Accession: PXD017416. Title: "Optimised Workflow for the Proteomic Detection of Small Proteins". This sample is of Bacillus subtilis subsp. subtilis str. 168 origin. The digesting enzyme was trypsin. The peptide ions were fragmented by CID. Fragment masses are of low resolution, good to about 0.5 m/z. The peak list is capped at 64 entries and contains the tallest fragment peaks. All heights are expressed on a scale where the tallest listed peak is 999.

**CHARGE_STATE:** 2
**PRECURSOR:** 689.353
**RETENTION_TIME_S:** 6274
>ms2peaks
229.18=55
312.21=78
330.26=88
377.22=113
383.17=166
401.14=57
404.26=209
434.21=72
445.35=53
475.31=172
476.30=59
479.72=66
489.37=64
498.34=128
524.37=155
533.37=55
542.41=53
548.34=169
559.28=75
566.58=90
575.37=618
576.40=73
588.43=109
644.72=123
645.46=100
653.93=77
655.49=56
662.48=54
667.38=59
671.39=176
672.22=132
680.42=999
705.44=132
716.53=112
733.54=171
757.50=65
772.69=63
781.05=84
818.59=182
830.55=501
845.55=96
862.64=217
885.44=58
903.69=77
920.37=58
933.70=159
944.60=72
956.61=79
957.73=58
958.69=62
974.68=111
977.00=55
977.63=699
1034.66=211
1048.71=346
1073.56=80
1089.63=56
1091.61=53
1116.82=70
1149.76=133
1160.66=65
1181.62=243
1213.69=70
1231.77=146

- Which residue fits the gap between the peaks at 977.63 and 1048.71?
  For a gap of 71.08, the match is alanine (A), with residue mass 71.04.

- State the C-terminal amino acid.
  Lysine (K)

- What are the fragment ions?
  404.26 → y(4)
475.31 → y(5) +A
588.43 → y(6) +L
716.53 → y(7) +Q
830.55 → y(8) +N
977.63 → y(9) +F
489.37 → y(9)++
1048.71 → y(10) +A
1149.76 → y(11) +T
575.37 → y(11)++
229.18 → b(2) +DL
330.26 → b(3) +T
401.14 → b(4) +A
548.34 → b(5) +F
662.48 → b(6) +N
903.69 → b(8) +QL
974.68 → b(9) +A
1089.63 → b(10) +D
1160.66 → b(11) +A
1231.77 → b(12) +A
566.58 → y(11)-H2O++
312.21 → b(3)-H2O
383.17 → b(4)-H2O
645.46 → b(6)-NH3
885.44 → b(8)-H2O
956.61 → b(9)-H2O
1213.69 → b(12)-H2O
680.42 → precursor-H2O++
476.30 → y(5) isotope
957.73 → b(9)-H2O isotope

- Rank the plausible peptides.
  - DLTAFNQLADAAK, probability 99%

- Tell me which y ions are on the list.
  y4, y5, y6, y7, y8, y9, y10 and y11.